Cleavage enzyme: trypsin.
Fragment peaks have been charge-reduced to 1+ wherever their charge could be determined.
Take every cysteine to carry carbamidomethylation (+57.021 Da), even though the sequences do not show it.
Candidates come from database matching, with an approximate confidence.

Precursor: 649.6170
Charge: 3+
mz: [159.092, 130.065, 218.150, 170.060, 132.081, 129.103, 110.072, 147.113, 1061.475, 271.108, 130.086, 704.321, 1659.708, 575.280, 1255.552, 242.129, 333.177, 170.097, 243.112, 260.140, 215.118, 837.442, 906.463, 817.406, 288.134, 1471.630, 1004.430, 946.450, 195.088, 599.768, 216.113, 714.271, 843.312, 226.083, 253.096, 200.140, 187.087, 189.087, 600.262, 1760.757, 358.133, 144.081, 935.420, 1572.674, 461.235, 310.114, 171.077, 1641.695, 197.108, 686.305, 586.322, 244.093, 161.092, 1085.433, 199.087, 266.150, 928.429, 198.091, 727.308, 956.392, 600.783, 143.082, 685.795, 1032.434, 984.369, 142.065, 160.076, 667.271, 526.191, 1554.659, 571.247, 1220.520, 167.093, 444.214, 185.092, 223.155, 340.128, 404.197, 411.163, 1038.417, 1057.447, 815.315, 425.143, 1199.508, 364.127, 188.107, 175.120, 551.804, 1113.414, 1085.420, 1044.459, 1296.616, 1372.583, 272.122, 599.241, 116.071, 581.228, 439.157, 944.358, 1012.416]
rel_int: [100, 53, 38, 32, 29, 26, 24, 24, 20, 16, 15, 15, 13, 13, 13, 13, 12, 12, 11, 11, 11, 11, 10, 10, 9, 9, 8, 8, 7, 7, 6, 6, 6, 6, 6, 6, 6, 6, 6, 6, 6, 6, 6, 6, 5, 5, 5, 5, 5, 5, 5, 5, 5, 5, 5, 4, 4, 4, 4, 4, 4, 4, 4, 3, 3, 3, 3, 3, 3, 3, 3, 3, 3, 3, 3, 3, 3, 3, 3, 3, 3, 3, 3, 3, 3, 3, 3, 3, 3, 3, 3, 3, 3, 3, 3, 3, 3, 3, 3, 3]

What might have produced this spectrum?
WTSTTDGHDEIENQDAK (secure)

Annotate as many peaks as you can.
| m/z | ion |
|---|---|
| 159.092 | imm. W |
| 218.150 | y2 |
| 129.103 | y1-18 |
| 110.072 | imm. H |
| 147.113 | y1 |
| 1061.475 | y9 |
| 130.086 | y1-17 |
| 704.321 | y6 |
| 1659.708 | y15 |
| 575.280 | y5 |
| 1255.552 | y11 |
| 333.177 | y3 |
| 260.140 | a2 |
| 817.406 | y7 |
| 288.134 | b2 |
| 1471.630 | y13 |
| 946.450 | y8 |
| 195.088 | internal GH |
| 599.768 | y10^2 |
| 226.083 | internal EN-18 |
| 200.140 | y2-18 |
| 189.087 | internal TS |
| 1760.757 | y16 |
| 358.133 | internal NQD |
| 1572.674 | y14 |
| 461.235 | y4 |
| 310.114 | internal DGH |
| 171.077 | internal TS-18 |
| 1641.695 | y15-18 |
| 686.305 | y6-18 |
| 244.093 | internal EN |
| 161.092 | internal TS-28 |
| 928.429 | y8-18 |
| 727.308 | y13-18^2 |
| 685.795 | y12^2 |
| 1554.659 | y14-18 |
| 167.093 | y3^2 |
| 444.214 | y4-17 |
| 411.163 | internal TDGH |
| 425.143 | internal DGHD |
| 439.157 | internal GHDE |